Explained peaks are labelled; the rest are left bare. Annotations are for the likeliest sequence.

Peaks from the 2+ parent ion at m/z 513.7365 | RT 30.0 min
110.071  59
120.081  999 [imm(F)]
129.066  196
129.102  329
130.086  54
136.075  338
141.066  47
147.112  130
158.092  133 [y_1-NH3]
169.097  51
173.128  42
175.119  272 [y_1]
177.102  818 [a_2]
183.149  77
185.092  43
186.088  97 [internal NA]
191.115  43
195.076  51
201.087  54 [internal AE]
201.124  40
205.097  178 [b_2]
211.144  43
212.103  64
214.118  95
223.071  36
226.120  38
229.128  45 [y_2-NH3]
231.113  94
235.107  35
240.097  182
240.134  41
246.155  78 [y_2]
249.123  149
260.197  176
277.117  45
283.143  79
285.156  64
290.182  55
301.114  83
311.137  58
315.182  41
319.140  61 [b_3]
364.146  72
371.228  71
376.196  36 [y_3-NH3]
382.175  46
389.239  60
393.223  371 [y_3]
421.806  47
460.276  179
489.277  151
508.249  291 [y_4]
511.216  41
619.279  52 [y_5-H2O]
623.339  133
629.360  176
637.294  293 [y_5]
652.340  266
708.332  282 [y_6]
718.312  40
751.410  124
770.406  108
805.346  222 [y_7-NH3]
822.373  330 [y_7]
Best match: GFNAEDFAR
Match probability: 99%
Next best: none
Molecular formula: C45H63N13O15
Monoisotopic mass: 1025.4567 Da
Error: +1.7 ppm
Backbone bonds with an ion: 7 of 8
Measured neutral mass: 1025.458 Da
Order not shown by the fragments: G1-F2

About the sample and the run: Digest: trypsin. Setup: Q Exactive, HCD.